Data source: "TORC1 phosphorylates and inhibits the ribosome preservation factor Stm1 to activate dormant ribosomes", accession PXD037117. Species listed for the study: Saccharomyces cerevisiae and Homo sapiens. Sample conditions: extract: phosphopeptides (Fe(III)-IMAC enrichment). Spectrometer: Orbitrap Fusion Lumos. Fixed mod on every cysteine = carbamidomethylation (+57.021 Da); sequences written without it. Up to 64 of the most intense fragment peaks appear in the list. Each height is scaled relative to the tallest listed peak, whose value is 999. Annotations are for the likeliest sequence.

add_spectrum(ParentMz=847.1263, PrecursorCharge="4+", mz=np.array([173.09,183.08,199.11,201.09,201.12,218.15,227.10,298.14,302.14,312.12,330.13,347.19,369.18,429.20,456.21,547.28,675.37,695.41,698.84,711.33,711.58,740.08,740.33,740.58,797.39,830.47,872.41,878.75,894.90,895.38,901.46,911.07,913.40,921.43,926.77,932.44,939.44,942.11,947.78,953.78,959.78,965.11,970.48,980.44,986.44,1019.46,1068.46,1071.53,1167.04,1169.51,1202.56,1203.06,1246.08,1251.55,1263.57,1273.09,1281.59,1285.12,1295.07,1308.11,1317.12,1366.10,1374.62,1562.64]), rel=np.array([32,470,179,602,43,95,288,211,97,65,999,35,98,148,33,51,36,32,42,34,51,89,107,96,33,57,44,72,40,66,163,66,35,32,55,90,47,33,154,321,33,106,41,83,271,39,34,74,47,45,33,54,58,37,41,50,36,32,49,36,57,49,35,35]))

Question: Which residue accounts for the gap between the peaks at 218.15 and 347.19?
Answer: gap=129.04; residue=glutamate (E); residue mass=129.04

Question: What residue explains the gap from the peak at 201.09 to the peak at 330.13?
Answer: Subtraction gives 129.04, which matches the residue mass of glutamate (E) (129.04).

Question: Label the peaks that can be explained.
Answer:
y2+ +AK	218.15
y3+ +E	347.19
y5+ +AE	547.28
y6+ +K	675.37
y8+ +PE	901.46
y9+ +S(ph)	1068.46
y10+ +T	1169.51
y12++ +KV	698.84
y21++	1251.55
y22++ +S	1295.07
y24++ +AA	1366.10
y24+++	911.07
y26+++ +PE	986.44
y27+++ +V	1019.46
b2+ +(ac)-SA	201.09
b3+ +E	330.13
b4+ +V	429.20
y2-NH3+	201.12
y9-H3PO4+	970.48
y10-H3PO4+	1071.53
y20-H3PO4++	1167.04
y21-H3PO4++	1202.56
y22-H3PO4++	1246.08
y24-H3PO4++	1317.12
b2-H2O+	183.08
b3-H2O+	312.12
a2+	173.09
a3+	302.14
internal PE-CO	199.11
internal PE	227.10
internal PEA	298.14
internal PEAA	369.18
internal PEAAS	456.21
y21-H3PO4++ isotope	1203.06

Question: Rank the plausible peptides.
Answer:
  (ac)-SAEVPEAASAEEQKEM(ox)EDKVTS(ph)PEKAEEAK	0.99

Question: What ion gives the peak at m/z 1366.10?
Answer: m/z 1366.10 corresponds to y24++, i.e. the last 24 residues (AASAEEQKEMEDKVTSPEKAEEAK), charge 2+.

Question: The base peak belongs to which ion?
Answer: The ion b3+ accounts for m/z 330.13: the first 3 residues (SAE), charge 1+.